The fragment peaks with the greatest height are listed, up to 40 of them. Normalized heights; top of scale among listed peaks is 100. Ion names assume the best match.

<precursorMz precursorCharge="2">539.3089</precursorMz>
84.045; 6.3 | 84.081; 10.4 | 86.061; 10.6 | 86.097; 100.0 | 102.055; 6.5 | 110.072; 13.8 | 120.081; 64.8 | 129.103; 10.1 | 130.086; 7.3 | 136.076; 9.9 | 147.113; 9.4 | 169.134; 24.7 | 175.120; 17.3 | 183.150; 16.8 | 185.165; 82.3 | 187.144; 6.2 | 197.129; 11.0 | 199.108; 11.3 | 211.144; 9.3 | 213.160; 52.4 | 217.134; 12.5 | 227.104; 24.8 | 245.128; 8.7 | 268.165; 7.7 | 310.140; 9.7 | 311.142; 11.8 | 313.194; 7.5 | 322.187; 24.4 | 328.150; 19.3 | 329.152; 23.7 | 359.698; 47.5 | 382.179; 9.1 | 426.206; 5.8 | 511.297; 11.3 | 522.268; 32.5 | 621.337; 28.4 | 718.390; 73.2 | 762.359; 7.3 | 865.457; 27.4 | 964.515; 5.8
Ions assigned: 84.045 -> Imm-E-H2O, 86.097 -> Imm-L/I, 102.055 -> Imm-E, 120.081 -> Imm-F, 169.134 -> int PV-CO, 175.120 -> y1, 185.165 -> a2, 197.129 -> int PV, 213.160 -> b2, 217.134 -> int FP-CO, 245.128 -> int FP, 268.165 -> int PVA, 322.187 -> y2, 359.698 -> y6²⁺, 522.268 -> y4, 621.337 -> y5, 718.390 -> y6, 865.457 -> y7
Proposed peptide: LVFPVAEFR (confidence 99%)
Molecular formula: C53H80N12O12 | Calculated monoisotopic mass: 1076.6019 Da | Mass error: +1.3 ppm | Explained intensity: 71% | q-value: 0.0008 | Protein match: Novel protein (sth-1, G5ECQ4) | Residues: 18-26 | Order not shown by the fragments: L1-V2, A6-E7

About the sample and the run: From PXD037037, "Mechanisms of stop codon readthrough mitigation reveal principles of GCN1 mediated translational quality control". Organisms in this study: Caenorhabditis elegans and Homo sapiens. The digest was prepared with trypsin. How were the spectra acquired? On Q Exactive HF, using HCD.